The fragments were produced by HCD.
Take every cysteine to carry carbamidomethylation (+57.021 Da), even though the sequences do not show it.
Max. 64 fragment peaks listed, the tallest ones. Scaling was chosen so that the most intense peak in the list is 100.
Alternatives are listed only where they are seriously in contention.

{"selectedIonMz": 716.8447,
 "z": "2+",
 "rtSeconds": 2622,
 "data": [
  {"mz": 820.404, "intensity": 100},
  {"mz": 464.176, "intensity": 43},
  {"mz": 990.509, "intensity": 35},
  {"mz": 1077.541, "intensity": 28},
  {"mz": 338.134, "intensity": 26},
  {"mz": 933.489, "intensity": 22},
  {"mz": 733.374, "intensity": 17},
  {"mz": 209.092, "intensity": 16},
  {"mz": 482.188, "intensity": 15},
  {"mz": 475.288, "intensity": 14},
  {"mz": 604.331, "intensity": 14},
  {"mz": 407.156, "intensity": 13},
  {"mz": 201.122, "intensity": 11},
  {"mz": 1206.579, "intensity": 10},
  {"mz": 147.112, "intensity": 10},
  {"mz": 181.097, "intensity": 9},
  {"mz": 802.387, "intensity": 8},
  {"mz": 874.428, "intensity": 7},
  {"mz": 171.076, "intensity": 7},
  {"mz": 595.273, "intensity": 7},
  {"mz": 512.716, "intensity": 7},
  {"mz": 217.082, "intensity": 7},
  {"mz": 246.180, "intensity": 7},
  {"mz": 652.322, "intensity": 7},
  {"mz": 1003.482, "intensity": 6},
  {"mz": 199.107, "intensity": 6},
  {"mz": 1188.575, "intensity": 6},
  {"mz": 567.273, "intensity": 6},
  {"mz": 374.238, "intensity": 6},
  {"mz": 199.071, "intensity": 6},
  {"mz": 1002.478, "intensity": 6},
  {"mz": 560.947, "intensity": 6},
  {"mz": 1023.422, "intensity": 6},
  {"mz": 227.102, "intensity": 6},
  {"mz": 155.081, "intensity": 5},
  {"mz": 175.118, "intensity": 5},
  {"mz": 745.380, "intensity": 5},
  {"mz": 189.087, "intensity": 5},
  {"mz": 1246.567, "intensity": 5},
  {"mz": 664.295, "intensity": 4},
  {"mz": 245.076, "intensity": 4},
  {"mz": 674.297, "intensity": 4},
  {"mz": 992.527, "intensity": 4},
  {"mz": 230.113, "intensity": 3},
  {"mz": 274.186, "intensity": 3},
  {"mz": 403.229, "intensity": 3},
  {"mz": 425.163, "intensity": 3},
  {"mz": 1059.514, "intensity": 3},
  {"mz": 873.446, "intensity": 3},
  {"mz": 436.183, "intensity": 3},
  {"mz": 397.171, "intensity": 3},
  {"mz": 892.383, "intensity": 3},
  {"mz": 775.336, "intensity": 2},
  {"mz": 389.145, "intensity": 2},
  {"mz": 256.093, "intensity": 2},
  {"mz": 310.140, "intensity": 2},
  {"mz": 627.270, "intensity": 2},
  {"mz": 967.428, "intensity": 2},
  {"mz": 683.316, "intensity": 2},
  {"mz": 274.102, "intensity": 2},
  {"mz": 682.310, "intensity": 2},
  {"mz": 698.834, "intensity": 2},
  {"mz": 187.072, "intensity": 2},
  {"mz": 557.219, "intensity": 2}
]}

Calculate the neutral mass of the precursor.
1431.675 Da = 2 × (m/z − 1.00728).

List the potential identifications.
EPESGLSEETQVK
Estimated confidence: 0.99

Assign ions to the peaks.
147.112 is y1 | 189.087 is internal ES-CO | 199.071 is internal ES-H2O | 199.107 is a2 | 201.122 is internal LS | 209.092 is b2-H2O | 217.082 is internal ES | 227.102 is b2 | 230.113 is internal TQ | 246.180 is y2 | 256.093 is internal ESG-H2O | 274.102 is internal ESG | 338.134 is b3-H2O | 374.238 is y3 | 425.163 is b4-H2O | 475.288 is y4 | 482.188 is b5-H2O | 595.273 is b6-H2O | 604.331 is y5 | 652.322 is y12++ | 682.310 is b7-H2O | 733.374 is y6 | 802.387 is y7-H2O | 820.404 is y7 | 933.489 is y8 | 990.509 is y9 | 1077.541 is y10 | 1188.575 is y11-H2O | 1206.579 is y11

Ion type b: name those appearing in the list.
b2.